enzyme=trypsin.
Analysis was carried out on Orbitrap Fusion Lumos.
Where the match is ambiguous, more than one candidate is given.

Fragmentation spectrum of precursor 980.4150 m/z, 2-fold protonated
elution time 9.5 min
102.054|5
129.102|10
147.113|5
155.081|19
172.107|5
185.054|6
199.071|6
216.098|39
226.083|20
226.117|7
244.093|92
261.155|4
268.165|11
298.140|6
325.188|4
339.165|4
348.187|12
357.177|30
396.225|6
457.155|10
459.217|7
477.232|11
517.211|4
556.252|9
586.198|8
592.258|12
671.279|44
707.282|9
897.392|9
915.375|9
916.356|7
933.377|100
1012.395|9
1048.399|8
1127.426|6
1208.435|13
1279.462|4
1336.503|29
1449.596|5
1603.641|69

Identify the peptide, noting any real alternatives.
NEIPGLGAC(+57.02)DPEDDESNK 0.99

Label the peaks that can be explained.
102.054 is imm E, 129.102 is y1-H2O, 147.113 is y1, 155.081 is int. PG, 216.098 is a2, 226.083 is b2-H2O, 244.093 is b2, 261.155 is y2, 268.165 is int. IPG, 325.188 is int. PGLG, 339.165 is b3-H2O, 348.187 is y3, 357.177 is b3, 396.225 is int. PGLGA, 457.155 is int. DPED, 459.217 is y4-H2O, 477.232 is y4, 556.252 is int. PGLGAC(+57.02), 586.198 is int. PEDDE, 592.258 is y5, 707.282 is y6, 915.375 is y8-H2O, 916.356 is y8-NH3, 933.377 is y8, 1048.399 is y9, 1208.435 is y10, 1279.462 is y11, 1336.503 is y12, 1449.596 is y13, 1603.641 is y15